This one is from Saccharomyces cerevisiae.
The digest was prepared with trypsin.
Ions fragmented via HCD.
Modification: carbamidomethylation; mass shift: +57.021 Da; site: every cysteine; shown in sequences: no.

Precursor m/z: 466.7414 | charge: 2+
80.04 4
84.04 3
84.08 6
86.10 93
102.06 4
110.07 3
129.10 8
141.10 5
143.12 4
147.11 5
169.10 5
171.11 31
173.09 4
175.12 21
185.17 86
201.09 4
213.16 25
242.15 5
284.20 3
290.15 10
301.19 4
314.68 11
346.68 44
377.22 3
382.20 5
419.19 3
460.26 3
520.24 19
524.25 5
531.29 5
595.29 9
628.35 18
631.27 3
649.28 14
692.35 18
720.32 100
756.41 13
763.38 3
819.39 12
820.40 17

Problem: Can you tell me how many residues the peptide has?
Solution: Residues: 8.

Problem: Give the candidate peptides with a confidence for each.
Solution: LVAETEDR (confidence 99%)

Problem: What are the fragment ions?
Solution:
* 84.04 = imm E-H2O
* 86.10 = imm L/I
* 102.06 = imm E
* 143.12 = VA-CO internal
* 171.11 = VA internal
* 173.09 = AE-CO internal
* 175.12 = y1
* 185.17 = a2
* 201.09 = AE internal
* 213.16 = b2
* 284.20 = b3
* 290.15 = y2
* 419.19 = y3
* 520.24 = y4
* 631.27 = y5-H2O
* 649.28 = y5
* 720.32 = y6
* 819.39 = y7

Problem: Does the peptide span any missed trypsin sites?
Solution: Missed cleavages: none.

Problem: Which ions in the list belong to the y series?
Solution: y1, y2, y3, y4, y5, y6 and y7.

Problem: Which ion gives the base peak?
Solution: The peak at m/z 720.32 is y6: the last 6 residues (AETEDR), charge 1+.

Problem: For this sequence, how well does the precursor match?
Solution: Computed m/z 466.7378, giving +7.7 ppm error.